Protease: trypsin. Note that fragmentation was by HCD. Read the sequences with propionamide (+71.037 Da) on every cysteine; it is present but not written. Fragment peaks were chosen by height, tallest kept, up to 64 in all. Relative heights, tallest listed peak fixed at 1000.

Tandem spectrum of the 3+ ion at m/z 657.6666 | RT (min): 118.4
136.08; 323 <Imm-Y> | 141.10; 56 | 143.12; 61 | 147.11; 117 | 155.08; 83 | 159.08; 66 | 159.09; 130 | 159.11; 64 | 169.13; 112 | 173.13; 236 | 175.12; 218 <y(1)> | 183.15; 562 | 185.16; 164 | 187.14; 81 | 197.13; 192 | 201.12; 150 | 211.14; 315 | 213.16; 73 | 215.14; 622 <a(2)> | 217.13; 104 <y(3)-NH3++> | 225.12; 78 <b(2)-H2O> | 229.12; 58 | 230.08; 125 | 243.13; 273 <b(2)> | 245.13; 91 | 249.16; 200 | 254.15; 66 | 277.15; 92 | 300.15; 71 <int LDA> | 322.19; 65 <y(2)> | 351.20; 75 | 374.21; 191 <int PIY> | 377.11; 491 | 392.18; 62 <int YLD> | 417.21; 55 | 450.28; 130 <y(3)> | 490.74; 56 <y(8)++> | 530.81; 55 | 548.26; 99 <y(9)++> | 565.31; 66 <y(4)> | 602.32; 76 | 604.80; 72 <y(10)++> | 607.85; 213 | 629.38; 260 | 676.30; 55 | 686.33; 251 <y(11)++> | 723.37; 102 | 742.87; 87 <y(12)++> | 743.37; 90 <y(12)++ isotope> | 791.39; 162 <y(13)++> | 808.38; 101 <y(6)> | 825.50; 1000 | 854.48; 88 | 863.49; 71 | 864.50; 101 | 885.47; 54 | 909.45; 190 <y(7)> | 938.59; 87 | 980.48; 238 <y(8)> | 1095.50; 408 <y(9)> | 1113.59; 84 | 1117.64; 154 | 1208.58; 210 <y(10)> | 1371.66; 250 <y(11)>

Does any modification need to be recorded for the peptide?
No modification to report.

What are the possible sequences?
ELFPIYLDATNEDKFR (secure, 99%)

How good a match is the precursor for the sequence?
m/z calculated: 657.6668. Resulting error: -0.3 ppm.

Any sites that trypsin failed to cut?
Number missed: 1, directly after K14.

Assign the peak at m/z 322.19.
What appears at m/z 322.19 is y(2), namely the last 2 residues (FR), charge 1+.

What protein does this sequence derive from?
DNA-directed RNA polymerase subunit beta (rpoB, G9FID2, Phaeocystis antarctica), residues 457 to 472; it is shared, with other genes numbering 1.